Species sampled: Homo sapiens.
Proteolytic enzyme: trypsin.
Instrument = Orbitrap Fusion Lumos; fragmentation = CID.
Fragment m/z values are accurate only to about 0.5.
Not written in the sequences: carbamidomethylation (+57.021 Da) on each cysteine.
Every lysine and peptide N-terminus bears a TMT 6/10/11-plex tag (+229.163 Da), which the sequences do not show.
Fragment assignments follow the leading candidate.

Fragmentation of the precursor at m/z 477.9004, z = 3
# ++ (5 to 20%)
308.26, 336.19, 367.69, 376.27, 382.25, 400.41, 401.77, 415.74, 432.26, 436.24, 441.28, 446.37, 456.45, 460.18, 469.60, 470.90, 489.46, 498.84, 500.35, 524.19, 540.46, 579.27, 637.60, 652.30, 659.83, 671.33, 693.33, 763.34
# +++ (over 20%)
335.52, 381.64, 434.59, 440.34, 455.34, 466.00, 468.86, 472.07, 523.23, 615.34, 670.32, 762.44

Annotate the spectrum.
{"y3 +TCR": 436.24, "y4 +S": 523.23, "y5 +F": 670.32, "b3 +AAQ": 500.35, "b4 +D": 615.34, "b5 +F": 762.44, "b5(2+)": 381.64, "b6(2+) +F": 455.34, "b7(2+) +S": 498.84, "y5-H2O": 652.30, "b6-H2O(2+)": 446.37, "b8-H2O(2+)": 540.46, "prec-H2O(3+)": 472.07, "y4 13C": 524.19, "y5 13C": 671.33, "b5 13C": 763.34}

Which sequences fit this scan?
AAQDFFSTCR, probability 99%

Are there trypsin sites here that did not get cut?
No missed cleavages.

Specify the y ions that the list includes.
y3, y4 and y5.

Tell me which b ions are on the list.
b3, b4, b5, b6 and b7.

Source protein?
Uroporphyrinogen decarboxylase (UROD, P06132), residues 51 to 60.